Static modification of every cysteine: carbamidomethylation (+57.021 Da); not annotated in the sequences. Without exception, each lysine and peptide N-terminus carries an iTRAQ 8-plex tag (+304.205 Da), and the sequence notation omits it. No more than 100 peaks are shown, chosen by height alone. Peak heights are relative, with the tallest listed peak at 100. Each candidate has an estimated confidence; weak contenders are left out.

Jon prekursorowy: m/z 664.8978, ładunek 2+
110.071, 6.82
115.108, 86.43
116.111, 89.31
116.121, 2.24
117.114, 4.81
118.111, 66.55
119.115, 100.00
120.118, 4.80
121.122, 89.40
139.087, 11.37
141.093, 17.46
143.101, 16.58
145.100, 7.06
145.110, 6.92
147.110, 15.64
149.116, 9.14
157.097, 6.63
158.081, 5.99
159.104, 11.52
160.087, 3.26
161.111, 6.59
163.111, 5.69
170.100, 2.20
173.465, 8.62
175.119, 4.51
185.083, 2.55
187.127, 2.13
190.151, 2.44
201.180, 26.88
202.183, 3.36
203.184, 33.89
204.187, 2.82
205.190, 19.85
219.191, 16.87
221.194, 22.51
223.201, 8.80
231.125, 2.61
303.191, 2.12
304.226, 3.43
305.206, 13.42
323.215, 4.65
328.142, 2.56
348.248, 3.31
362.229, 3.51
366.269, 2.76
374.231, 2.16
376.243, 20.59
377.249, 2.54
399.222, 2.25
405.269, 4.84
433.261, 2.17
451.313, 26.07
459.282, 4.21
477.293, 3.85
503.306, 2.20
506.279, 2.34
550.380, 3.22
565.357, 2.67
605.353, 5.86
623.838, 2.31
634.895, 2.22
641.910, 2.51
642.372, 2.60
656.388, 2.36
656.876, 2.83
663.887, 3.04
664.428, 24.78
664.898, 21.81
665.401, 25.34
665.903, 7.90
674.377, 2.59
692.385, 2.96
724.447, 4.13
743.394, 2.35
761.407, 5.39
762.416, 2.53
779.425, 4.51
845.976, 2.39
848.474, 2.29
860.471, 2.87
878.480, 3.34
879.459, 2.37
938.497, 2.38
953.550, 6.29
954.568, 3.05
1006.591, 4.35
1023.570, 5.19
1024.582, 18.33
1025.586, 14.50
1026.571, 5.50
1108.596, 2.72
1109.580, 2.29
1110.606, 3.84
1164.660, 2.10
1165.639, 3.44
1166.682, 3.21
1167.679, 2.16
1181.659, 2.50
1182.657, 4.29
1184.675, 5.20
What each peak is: y1 451.31, y2 550.38, y4 724.45, y6 953.55, b1 376.24, b2 477.29, b3 605.35, b4 692.39, b5 779.43, b6 878.48, b2-H2O 459.28, b4-H2O 674.38, b5-H2O 761.41, b6-H2O 860.47, a1 348.25, parent-NH3²⁺ 656.39, parent²⁺ 664.90, reporter 115.11, reporter 116.11, reporter 116.12, reporter 117.11, reporter 118.11, reporter 119.12, reporter 120.12, reporter 121.12, b1 M+1 377.25, parent²⁺ M+1 665.40, parent²⁺ M+2 665.90, b5-H2O M+1 762.42
Call: ATQSSVK 99%
PTMs: only the fixed ones; Elemental formula: C43[13C]14H101N15[15N]2O18; Error: -8.3 ppm

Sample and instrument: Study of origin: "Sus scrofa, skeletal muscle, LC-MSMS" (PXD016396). Source species: Sus scrofa domesticus. Sample details: run type: fraction series; strain: Duroc x Landrace x Large White crossbred; material: longissimus dorsi skeletal muscle; multiplexed diets: control (1.31% lysine), lysine deficiency (0.83% lysine), lysine rescue, pooled reference; fraction: 10. Protease for the digest: trypsin. Spectra were acquired by HCD fragmentation; the instrument was Orbitrap Fusion.